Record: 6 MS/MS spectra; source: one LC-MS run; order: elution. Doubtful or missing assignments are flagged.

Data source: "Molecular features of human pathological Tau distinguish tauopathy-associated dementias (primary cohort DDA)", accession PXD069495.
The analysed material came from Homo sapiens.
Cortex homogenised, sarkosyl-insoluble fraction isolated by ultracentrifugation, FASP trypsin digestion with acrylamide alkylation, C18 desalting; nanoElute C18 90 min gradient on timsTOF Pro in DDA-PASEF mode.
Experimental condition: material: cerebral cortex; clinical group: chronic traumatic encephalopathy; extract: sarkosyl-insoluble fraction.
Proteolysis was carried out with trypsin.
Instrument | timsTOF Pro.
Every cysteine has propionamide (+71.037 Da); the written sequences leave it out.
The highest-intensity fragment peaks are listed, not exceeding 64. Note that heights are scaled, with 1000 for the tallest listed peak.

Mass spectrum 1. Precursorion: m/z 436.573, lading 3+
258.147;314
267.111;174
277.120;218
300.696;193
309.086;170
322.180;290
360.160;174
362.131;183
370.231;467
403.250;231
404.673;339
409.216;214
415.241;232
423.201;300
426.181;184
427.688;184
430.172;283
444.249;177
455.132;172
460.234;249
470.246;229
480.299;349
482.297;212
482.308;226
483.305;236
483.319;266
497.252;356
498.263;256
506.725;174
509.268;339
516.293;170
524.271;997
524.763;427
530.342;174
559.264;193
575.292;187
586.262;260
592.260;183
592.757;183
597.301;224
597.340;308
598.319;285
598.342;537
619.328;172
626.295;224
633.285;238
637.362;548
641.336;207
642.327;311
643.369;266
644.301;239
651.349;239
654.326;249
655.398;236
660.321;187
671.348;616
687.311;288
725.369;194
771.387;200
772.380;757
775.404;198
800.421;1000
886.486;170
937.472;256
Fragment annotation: {"524.271": "y4", "637.362": "y5 +L", "800.421": "y6 +Y", "937.472": "y7 +H", "671.348": "b5", "258.147": "y2-H2O", "460.234": "y7-H2O^2", "524.763": "y8-H2O^2", "654.326": "b5-NH3", "430.172": "internal-EHY"}
Ranking:
1) LKEHYLTFEK (0.90)

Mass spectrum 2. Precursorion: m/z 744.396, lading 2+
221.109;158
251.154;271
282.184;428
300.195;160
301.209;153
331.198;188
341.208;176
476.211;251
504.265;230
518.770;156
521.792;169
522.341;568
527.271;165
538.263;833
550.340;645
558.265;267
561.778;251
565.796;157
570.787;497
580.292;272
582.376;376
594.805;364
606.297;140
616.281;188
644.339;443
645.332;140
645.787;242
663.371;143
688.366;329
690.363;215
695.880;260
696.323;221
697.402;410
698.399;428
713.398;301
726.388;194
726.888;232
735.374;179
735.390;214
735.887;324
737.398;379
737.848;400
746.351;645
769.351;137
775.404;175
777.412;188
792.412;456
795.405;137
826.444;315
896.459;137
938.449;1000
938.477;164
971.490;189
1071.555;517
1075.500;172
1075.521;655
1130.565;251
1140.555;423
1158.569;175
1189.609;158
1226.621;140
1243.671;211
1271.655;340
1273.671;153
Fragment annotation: {"331.198": "y3 +SPK", "688.366": "y7", "775.404": "y8 +S", "938.449": "y9 +Y", "1075.521": "y10 +H", "538.263": "y10^2", "594.805": "y11^2 +L", "644.339": "y12^2 +V", "300.195": "b3 +VTV", "550.340": "b5 +LH", "713.398": "b6 +Y", "971.490": "b9 +SGN", "282.184": "b3-H2O", "527.271": "b10-NH3^2", "1140.555": "b11-NH3", "570.787": "b11-NH3^2", "1226.621": "b12-H2O", "522.341": "a5", "735.390": "p-H2O^2", "735.887": "p-NH3^2"}
Ranking:
1) VTVLHYSGNVSSPK (0.99)

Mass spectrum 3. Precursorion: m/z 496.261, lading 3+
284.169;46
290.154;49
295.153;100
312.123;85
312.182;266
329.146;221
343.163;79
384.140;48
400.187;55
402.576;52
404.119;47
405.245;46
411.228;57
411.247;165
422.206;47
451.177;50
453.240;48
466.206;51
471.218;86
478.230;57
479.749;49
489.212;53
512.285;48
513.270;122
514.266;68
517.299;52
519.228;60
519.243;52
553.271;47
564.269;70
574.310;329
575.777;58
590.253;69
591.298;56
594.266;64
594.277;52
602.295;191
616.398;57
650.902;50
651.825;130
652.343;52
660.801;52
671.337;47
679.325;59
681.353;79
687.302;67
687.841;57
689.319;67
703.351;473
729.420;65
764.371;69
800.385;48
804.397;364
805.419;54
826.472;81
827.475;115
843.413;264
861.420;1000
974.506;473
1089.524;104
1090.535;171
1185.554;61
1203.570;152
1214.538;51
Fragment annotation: {"804.397": "y8", "861.420": "y9 +G", "479.749": "y10^2 +P", "1089.524": "y11 +M", "1203.570": "y12 +N", "602.295": "y12^2", "651.825": "y13^2 +V", "843.413": "y9-H2O", "422.206": "y9-H2O^2", "1185.554": "y12-H2O", "329.146": "internal-GPSS"}
Ranking:
1) ALVNMPGPSSESLGK (0.90)

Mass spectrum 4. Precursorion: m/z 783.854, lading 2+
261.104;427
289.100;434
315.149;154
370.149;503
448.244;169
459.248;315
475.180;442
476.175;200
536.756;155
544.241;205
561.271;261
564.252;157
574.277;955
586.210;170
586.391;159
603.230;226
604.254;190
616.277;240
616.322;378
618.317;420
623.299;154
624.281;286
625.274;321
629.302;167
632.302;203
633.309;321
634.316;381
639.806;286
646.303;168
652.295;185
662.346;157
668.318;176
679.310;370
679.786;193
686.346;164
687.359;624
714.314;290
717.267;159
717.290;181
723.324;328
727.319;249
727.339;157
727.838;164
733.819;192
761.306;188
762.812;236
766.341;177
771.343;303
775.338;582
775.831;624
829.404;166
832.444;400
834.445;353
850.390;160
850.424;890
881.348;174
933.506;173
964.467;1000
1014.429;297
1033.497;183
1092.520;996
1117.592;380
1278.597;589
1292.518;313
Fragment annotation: {"459.248": "y3 +FHR", "574.277": "y4 +D", "687.359": "y5 +L", "850.424": "y6 +Y", "964.467": "y7 +N", "1092.520": "y8 +Q", "1278.597": "y9 +W", "639.806": "y9^2", "289.100": "b2 +NC", "475.180": "b3 +W", "603.230": "b4 +Q", "717.267": "b5 +N", "586.210": "b4-NH3", "261.104": "a2", "775.338": "p-NH3^2", "315.149": "internal-WQ"}
Ranking:
1) NCWQNYLDFHR (0.99)

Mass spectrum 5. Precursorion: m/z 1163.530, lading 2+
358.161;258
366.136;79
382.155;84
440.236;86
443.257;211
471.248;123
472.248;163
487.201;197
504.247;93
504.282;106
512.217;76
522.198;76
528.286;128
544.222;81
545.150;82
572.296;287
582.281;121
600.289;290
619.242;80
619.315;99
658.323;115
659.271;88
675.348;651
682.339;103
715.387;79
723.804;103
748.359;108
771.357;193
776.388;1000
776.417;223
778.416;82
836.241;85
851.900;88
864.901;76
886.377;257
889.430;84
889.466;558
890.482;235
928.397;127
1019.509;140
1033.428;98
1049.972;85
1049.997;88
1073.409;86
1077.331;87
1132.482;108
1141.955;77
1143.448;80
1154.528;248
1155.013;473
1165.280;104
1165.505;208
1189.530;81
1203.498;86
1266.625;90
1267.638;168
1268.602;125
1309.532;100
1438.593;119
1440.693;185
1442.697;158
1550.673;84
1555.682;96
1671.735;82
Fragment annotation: {"504.282": "y4", "675.348": "y6 +GN", "776.388": "y7 +T", "889.466": "y8 +I", "1266.625": "y11 +TFE", "1440.693": "y12 +C", "1555.682": "y13 +D", "928.397": "y16^2 +EGN", "358.161": "b3 +LDE", "471.248": "b4 +I", "600.289": "b5 +E", "771.357": "b7 +GN", "886.377": "b8 +D", "1550.673": "b13", "658.323": "y6-NH3", "582.281": "b5-H2O", "1143.448": "b10-H2O", "572.296": "a5", "1154.528": "p-H2O^2", "1155.013": "p-NH3^2", "487.201": "internal-DEIE"}
Ranking:
1) LDEIEGNDCTFEITGNTVER (0.99)

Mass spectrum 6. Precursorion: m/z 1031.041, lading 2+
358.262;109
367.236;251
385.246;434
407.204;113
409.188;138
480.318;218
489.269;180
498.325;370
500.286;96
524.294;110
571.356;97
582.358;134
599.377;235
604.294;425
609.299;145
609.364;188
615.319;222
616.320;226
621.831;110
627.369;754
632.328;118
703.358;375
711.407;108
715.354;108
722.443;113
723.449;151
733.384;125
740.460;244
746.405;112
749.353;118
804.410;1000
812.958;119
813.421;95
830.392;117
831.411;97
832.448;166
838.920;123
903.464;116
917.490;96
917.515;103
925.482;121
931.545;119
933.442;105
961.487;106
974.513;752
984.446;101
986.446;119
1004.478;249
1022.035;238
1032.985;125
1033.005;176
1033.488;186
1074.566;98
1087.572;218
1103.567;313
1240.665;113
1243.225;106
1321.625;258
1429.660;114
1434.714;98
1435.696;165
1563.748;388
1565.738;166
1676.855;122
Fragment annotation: {"1004.478": "y8", "1434.714": "y12", "1563.748": "y13 +E", "1676.855": "y14 +L", "838.920": "y14^2", "385.246": "b4", "498.325": "b5 +L", "627.369": "b6 +E", "830.392": "y14-NH3^2", "367.236": "b4-H2O", "480.318": "b5-H2O", "609.364": "b6-H2O", "1240.665": "b12-H2O", "599.377": "a6", "1022.035": "p-H2O^2"}
Ranking:
1) SLAILESMVLNSHDLYQK (0.60)